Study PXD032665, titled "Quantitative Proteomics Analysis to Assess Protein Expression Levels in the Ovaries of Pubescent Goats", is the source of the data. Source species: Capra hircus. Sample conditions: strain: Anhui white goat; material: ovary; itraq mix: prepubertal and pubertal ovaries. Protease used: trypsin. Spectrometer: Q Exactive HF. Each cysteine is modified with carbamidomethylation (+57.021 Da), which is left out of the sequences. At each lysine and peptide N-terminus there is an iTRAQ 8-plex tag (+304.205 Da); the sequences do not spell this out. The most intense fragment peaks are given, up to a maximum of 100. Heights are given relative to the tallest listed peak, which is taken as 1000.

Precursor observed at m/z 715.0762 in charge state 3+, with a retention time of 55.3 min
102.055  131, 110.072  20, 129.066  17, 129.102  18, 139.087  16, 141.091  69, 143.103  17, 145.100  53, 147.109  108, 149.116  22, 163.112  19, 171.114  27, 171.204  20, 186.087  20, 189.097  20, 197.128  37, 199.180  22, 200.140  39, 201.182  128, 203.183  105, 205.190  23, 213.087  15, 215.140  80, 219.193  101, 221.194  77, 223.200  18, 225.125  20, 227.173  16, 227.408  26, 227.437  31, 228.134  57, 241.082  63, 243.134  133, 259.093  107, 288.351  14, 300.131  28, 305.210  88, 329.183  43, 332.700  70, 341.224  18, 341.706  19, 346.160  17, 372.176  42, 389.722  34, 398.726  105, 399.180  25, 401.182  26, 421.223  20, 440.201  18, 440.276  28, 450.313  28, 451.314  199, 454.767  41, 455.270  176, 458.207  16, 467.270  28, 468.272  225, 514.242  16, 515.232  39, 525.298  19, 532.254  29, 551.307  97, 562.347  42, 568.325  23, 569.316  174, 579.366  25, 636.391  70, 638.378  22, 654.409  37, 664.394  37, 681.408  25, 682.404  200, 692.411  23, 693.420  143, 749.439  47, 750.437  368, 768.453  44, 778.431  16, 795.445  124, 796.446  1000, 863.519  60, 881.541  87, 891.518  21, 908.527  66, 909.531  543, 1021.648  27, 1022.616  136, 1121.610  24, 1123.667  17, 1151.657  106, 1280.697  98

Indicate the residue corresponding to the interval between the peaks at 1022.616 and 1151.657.
The spacing comes out at 129.041. That corresponds to glutamate (E), residue mass 129.043.

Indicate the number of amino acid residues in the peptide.
Number of residues: 14.

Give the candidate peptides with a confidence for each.
1. YTLNILEEIGGGQK	almost certain

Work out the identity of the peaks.
451.314 = y1 +K | 579.366 = y2 +Q | 636.391 = y3 +G | 693.420 = y4 +G | 750.437 = y5 +G | 863.519 = y6 +I | 1121.610 = y8 +EE | 468.272 = b1 +Y | 569.316 = b2 +T | 682.404 = b3 +L | 796.446 = b4 +N | 909.531 = b5 +I | 1022.616 = b6 +L | 1151.657 = b7 +E | 1280.697 = b8 +E | 562.347 = y2-NH3 | 551.307 = b2-H2O | 664.394 = b3-H2O | 778.431 = b4-H2O | 891.518 = b5-H2O | 440.276 = a1 | 654.409 = a3 | 768.453 = a4 | 1123.667 = a7 | 186.087 = internal-GQ | 199.180 = internal-IL-CO | 200.140 = internal-LN-CO | 227.173 = internal-IL | 228.134 = internal-LN | 241.082 = internal-EE-H2O | 243.134 = internal-LE | 259.093 = internal-EE | 300.131 = internal-GGGQ | 372.176 = internal-LEE | 102.055 = imm E | 305.210 = cleaved tag

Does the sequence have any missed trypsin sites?
No missed sites.

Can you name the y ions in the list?
y1, y2, y3, y4, y5, y6 and y8.